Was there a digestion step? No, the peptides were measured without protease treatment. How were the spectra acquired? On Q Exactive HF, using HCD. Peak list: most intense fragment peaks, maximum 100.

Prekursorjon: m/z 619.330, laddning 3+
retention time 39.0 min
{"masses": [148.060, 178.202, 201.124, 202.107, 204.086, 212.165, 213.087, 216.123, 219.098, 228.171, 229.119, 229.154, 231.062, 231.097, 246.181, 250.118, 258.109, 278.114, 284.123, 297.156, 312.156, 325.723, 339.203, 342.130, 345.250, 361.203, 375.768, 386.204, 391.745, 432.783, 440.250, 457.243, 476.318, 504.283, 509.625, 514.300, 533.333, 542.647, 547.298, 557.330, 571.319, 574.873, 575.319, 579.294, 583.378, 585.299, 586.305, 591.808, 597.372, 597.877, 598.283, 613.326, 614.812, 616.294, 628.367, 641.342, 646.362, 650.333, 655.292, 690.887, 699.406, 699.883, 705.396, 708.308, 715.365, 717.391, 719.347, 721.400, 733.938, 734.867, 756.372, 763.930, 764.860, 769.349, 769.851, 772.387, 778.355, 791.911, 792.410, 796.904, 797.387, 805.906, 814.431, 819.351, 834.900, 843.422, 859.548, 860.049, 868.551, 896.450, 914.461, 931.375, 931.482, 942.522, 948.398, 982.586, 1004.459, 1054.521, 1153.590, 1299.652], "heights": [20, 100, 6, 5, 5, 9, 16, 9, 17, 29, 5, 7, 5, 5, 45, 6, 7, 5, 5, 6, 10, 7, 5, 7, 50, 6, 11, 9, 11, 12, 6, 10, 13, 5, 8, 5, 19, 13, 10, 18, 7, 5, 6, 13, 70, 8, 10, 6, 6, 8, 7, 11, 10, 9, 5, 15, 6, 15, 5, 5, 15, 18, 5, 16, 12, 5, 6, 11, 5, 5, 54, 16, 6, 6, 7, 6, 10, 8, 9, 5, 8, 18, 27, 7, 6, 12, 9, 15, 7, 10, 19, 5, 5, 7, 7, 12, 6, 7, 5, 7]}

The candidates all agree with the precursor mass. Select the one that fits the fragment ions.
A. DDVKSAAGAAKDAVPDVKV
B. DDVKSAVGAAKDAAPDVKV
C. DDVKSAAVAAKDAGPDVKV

The answer is B, DDVKSAVGAAKDAAPDVKV.

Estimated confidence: 0.99
Marked peaks: 228.171 y2-18, 229.154 y2-17, 231.062 b2, 246.181 y2, 258.109 internal-DAA, 284.123 internal-APD, 312.156 internal-PDV, 345.250 y3, 386.204 internal-AAKD, 440.250 internal-PDVK, 509.625 y16^3, 542.647 y17^3, 557.330 y5, 571.319 y12^2, 579.294 b12^2, 598.283 b6-18, 613.326 precursor-18^3, 614.812 b13^2, 616.294 b6, 628.367 y6, 650.333 b14^2, 699.406 y7, 699.883 y15^2, 715.365 b7, 756.372 b16^2, 763.930 y16^2, 772.387 b8, 796.904 b17-18^2, 797.387 b17-17^2, 805.906 b17^2, 814.431 y8, 843.422 b9, 896.450 b10-18, 914.461 b10, 942.522 y9, 1299.652 b14